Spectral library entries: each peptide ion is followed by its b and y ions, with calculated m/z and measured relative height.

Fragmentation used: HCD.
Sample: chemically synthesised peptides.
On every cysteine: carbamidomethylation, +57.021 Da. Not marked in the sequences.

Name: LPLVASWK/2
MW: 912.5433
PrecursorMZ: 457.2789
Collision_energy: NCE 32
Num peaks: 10
147.113 9 y1
211.144 41 b2
324.228 4 b3
333.192 11 y2
400.737 100 y7^2
420.224 15 y3
491.261 29 y4
590.330 61 y5
703.414 50 y6
800.466 29 y7

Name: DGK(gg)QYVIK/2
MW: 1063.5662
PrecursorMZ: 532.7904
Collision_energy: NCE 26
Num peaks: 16
147.113 100 y1
173.056 3 b2
260.197 82 y2
359.265 32 y3
403.196 1 b6^2
415.194 55 b3
446.766 63 y6^2
475.277 80 y7^2
522.329 50 y4
543.252 12 b4
650.387 100 y5
706.315 16 b5
805.384 36 b6
892.525 9 y6
918.468 45 b7
949.547 4 y7

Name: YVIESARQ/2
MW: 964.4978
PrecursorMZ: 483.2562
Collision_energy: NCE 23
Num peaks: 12
147.076 2 y1
263.139 46 b2
352.190 12 y6^2
374.215 2 y3
376.223 5 b3
401.725 1 y7^2
461.247 20 y4
505.266 3 b4
590.289 34 y5
703.373 100 y6
802.442 8 y7
819.436 2 b7

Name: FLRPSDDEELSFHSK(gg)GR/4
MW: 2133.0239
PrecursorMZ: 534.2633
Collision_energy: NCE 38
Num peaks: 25
175.119 9 y1
232.140 11 y2
261.160 6 b2
349.688 60 y5^2
416.203 4 b7^2
417.261 20 b3
423.222 17 y6^2
466.738 33 y7^2
474.278 16 y3
480.725 3 b8^2
523.281 24 y8^2
561.310 100 y4
587.802 8 y9^2
601.346 7 b5
625.298 5 y15^3
652.323 3 y10^2
662.992 10 y16^3
698.369 70 y5
716.373 23 b6
831.400 45 b7
845.438 21 y6
932.470 33 y7
960.442 15 b8
1045.554 8 y8
1089.485 7 b9

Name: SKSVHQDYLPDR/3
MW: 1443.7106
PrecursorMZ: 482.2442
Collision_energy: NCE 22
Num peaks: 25
175.119 9 y1
194.103 5 y3^2
216.134 14 b2
250.645 2 y4^2
270.150 3 b5^2
303.166 1 b3
334.180 10 b6^2
387.199 43 y3
391.693 17 b7^2
453.719 9 y7^2
473.225 19 b8^2
500.283 11 y4
522.249 15 y8^2
529.767 26 b9^2
539.294 12 b5
571.783 5 y9^2
615.299 100 y10^2
635.807 5 b11^2
663.346 12 y5
679.347 2 y11^2
778.373 10 y6
782.379 2 b7
906.432 4 y7
945.442 4 b8
1058.526 2 b9

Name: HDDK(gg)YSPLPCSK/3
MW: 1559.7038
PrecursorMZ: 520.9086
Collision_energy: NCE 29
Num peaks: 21
147.113 4 y1
234.145 3 y2
246.118 2 y4^2
253.093 5 b2
305.633 2 b4^2
351.186 15 y6^2
368.120 5 b3
387.164 4 b5^2
394.175 6 y3
394.702 5 y7^2
430.680 13 b6^2
479.207 6 b7^2
491.228 100 y4
535.749 4 b8^2
604.312 10 y5
610.258 8 b4
701.365 59 y6
773.321 6 b5
788.397 14 y7
860.353 9 b6
951.460 2 y8

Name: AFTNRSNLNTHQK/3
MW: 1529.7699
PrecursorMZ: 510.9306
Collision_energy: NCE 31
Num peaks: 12
147.113 2 y1
219.113 9 b2
275.171 4 y2
412.230 3 y3
513.278 4 y4
549.294 1 y9^2
606.316 12 y10^2
627.321 8 y5
656.839 100 y11^2
730.374 15 y12^2
740.405 2 y6
791.379 4 b7

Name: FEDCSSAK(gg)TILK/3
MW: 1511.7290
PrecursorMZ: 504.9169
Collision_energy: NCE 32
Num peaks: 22
147.113 100 y1
187.144 11 y3^2
260.197 89 y2
277.118 64 b2
358.737 6 y5^2
373.281 29 y3
392.145 36 b3
394.255 9 y6^2
437.771 7 y7^2
474.329 93 y4
481.287 9 y8^2
552.176 17 b4
561.303 14 y9^2
618.816 16 y10^2
639.208 7 b5
683.338 8 y11^2
716.466 93 y5
787.504 69 y6
797.277 5 b7
874.536 79 y7
961.568 91 y8
1121.598 9 y9

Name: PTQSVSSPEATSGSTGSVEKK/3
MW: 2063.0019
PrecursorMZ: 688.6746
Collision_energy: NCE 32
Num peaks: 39
147.113 7 y1
199.108 19 b2
275.208 14 y2
327.166 15 b3
374.714 3 y7^2
404.250 7 y3
414.198 10 b4
418.230 2 y8^2
446.740 7 y9^2
490.256 11 y10^2
503.319 4 y4
513.267 11 b5
540.780 14 y11^2
576.299 7 y12^2
590.351 3 y5
600.299 8 b6
640.820 3 y13^2
647.372 15 y6
687.331 12 b7
689.346 100 y14^2
732.862 9 y15^2
748.420 15 y7
776.378 16 y16^2
825.913 8 y17^2
835.452 15 y8
869.429 18 y18^2
892.473 39 y9
913.426 14 b9
933.458 9 y19^2
979.505 48 y10
983.982 6 y20^2
984.463 16 b10
1080.553 29 y11
1085.511 2 b11
1151.590 14 y12
1280.633 5 y13
1377.686 10 y14
1464.718 2 y15
1551.750 3 y16

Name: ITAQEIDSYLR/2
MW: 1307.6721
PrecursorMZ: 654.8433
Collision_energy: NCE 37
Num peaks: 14
175.119 36 y1
215.139 37 b2
286.176 2 b3
288.203 8 y2
414.235 4 b4
451.266 11 y3
538.298 100 y4
543.277 3 b5
653.325 63 y5
766.409 65 y6
895.452 83 y7
1023.511 34 y8
1094.548 66 y9
1195.595 26 y10